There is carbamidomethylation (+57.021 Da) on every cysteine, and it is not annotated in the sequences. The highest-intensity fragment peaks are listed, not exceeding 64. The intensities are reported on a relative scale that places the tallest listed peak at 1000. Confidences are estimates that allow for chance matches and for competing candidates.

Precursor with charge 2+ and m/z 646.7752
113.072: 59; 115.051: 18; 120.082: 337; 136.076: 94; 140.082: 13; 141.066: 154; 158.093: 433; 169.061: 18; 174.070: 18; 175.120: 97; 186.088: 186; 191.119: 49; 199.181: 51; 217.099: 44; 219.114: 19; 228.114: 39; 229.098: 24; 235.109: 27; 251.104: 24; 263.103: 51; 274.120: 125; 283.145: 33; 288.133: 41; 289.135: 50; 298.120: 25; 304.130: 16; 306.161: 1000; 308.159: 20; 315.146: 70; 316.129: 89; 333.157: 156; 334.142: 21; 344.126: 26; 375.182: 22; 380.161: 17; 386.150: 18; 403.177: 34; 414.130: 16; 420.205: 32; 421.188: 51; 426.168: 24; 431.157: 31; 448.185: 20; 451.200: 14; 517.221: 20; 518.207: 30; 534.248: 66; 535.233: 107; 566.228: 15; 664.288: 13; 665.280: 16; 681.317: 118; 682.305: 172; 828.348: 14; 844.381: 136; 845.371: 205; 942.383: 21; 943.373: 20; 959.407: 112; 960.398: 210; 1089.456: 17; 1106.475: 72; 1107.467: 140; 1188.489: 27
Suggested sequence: NAFDYFNN[Deamidated]MR - 0.95
Monoisotopic mass: 1291.5292 Da; Mass error: +5.2 ppm; Organism: Homo sapiens; Observed mass: 1291.536 Da
Peak identities:
imm(F): 120.082
imm(Y): 136.076
a2: 158.093
b2-NH3: 169.061
y1: 175.120
b2: 186.088
int(AF-CO): 191.119
int(AF): 219.114
int(FD-CO): 235.109
int(FD): 263.103
y2-NH3: 289.135
y2: 306.161
b3-H2O: 315.146
b3-NH3: 316.129
b3: 333.157
int(AFD): 334.142
y3-H2O: 403.177
y3: 421.188
int(FDY): 426.168
b4-NH3: 431.157
b4: 448.185
y4-H2O: 517.221
y4-NH3: 518.207
y4: 535.233
y5-NH3: 665.280
y5: 682.305
y6: 845.371
y7-H2O: 942.383
y7-NH3: 943.373
y7: 960.398
y8-H2O: 1089.456
y8: 1107.467

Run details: Organism of origin: Homo sapiens. The peptides come from proteins digested with trypsin. Fragmentation mode: HCD.